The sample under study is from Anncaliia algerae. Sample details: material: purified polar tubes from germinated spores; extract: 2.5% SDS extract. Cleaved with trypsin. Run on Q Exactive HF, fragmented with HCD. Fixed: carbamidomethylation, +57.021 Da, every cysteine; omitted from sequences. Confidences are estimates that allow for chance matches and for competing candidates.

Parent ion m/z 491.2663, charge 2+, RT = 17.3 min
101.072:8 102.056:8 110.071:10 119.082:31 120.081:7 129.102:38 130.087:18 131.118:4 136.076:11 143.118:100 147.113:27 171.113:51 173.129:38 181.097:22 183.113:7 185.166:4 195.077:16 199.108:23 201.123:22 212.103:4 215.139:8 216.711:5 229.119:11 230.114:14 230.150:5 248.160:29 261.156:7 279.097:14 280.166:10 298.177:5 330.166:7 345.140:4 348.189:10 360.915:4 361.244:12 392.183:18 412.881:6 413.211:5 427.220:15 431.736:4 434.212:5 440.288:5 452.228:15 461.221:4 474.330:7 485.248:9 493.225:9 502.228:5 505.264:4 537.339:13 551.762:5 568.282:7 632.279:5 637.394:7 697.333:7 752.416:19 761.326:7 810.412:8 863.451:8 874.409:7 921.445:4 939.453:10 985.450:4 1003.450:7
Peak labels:
imm. Q	101.07
y1-18	129.10
y1-17	130.09
imm. Y	136.08
y1	147.11
b2-18	212.10
b2	230.11
y2-18	230.15
y2	248.16
b3	345.14
y3	361.24
internal DYL	392.18
y7-18^2	431.74
y4	474.33
internal DYLI	505.26
y5	637.39
y6	752.42
y7-17	863.45
Ranking: {"TQDYLITK": 0.99}
Chemical formula: C44H72N10O15 | Calculated mass: 980.5179 Da | Precursor mass error: +0.2 ppm | Bond coverage: 6 of 7 | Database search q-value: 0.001 | From protein: Uncharacterized protein (H312_02789, A0A059EYM2) | Organism: Anncaliia algerae | Neutral mass: 980.518 Da